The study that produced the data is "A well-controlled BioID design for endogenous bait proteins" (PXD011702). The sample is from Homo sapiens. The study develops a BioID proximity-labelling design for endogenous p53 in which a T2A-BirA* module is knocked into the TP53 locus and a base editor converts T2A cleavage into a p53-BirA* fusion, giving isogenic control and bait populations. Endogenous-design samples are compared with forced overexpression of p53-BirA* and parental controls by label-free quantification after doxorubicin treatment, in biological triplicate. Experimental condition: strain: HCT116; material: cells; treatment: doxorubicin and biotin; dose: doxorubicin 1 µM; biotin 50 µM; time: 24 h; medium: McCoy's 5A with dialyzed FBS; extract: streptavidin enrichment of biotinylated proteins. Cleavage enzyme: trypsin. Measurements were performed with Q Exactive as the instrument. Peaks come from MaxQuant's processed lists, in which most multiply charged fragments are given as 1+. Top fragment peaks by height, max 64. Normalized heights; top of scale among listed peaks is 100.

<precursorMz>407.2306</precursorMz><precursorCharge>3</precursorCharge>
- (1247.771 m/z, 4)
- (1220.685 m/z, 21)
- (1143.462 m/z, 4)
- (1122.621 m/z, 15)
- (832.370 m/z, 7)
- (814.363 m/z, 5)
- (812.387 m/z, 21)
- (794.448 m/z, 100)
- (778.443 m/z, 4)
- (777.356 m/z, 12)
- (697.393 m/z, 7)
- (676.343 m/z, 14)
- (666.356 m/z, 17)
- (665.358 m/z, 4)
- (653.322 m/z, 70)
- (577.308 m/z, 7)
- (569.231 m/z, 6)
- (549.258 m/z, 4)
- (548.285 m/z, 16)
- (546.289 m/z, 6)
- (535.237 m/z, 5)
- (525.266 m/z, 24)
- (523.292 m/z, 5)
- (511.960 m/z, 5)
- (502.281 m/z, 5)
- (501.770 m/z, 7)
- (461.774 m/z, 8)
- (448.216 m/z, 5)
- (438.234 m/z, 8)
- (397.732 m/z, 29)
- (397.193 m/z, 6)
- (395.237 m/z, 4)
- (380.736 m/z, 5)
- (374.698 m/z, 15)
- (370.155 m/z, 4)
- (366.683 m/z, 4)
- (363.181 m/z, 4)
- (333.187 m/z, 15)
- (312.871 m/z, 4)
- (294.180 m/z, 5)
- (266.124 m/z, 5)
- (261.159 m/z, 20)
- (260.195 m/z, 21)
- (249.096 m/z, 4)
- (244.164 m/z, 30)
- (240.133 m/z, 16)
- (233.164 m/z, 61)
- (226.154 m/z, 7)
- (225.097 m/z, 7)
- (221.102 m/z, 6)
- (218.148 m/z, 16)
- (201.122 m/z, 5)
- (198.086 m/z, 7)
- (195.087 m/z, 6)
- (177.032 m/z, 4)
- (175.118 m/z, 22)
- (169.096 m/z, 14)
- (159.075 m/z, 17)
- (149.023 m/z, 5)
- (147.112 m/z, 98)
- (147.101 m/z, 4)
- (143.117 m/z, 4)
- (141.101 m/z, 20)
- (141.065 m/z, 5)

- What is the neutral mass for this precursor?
  Evaluating 3 × (m/z − 1.00728) gives 1218.670 Da.

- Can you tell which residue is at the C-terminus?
  That is lysine (K).

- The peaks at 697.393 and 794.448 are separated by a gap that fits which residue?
  Observed 97.055, residue mass 97.053, matched to proline (P).

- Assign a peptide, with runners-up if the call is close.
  {"PAEKPPRPEAK": 0.99}

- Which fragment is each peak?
  y1 (147.11); y2 (218.15); y6 (697.39); y7 (794.45); y7++ (397.73); y8++ (461.77); y10 (1122.62); b2 (169.10); b9++ (501.77); y2-NH3 (201.12); a2 (141.10); int PPRPE (577.31)